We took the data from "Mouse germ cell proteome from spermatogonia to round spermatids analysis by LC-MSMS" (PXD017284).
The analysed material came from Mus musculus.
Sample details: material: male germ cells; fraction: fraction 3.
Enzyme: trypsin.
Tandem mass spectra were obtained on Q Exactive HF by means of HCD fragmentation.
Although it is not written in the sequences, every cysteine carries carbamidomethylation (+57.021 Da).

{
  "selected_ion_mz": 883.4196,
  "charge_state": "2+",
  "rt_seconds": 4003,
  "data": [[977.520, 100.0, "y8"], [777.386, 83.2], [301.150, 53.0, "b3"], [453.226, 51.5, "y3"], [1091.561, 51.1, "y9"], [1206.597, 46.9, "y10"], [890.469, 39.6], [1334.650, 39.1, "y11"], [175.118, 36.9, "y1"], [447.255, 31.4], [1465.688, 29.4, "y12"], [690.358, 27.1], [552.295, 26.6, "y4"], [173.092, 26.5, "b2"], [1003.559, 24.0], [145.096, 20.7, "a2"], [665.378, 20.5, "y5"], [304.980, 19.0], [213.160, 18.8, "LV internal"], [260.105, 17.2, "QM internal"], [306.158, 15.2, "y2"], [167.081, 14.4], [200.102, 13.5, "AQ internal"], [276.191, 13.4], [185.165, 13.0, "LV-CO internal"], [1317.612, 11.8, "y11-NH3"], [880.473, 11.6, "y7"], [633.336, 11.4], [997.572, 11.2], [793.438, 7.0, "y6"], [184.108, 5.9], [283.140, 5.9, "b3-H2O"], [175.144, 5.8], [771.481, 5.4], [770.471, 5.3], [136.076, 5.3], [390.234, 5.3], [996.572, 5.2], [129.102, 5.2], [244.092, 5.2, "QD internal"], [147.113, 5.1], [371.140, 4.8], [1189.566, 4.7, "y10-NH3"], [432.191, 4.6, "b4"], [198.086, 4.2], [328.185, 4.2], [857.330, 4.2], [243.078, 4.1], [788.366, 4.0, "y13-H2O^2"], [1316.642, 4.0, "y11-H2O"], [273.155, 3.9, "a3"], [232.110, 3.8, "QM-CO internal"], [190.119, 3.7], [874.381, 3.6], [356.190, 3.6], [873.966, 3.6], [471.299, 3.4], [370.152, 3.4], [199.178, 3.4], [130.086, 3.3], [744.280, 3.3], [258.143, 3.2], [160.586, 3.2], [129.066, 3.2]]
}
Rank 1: TAQMQDNPSQLVFMR - 99%
Modified residues: none
Monoisotopic mass: 1764.8287 Da
Mass error: -2.3 ppm
Explained intensity: 63%
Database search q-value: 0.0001
From protein: Host cell factor 2 (Hcfc2, Q9D968)
Residues: 647-661
Protein's organism: Mus musculus
Order not fixed by the main ion series: T1-A2